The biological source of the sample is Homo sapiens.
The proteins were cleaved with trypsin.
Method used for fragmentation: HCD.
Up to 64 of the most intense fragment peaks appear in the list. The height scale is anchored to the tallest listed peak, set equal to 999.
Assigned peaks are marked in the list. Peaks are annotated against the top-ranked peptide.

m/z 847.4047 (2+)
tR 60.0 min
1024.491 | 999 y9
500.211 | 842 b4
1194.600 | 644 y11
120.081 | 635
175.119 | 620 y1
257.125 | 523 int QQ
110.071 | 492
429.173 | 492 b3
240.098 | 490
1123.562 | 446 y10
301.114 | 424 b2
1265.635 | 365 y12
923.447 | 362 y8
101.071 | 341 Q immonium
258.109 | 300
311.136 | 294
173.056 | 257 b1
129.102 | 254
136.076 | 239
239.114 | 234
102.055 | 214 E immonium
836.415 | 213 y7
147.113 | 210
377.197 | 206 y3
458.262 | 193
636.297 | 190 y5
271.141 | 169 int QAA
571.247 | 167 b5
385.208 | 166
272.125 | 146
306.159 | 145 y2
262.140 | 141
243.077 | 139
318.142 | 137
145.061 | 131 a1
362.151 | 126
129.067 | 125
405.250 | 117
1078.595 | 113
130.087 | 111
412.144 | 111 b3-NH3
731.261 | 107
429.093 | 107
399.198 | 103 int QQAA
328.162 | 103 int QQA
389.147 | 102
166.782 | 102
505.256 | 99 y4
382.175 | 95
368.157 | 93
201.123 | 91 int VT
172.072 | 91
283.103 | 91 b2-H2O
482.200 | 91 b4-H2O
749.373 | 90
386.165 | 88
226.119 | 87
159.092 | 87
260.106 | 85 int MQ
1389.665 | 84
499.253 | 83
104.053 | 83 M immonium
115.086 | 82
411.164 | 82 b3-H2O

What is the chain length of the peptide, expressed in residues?
A total of 15 residues.

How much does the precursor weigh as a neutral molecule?
1692.795 Da = 2 × (m/z − 1.00728).

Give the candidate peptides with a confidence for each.
* [+43.0058]-EQQAAVTSSIMQAMR (prob. 0.99)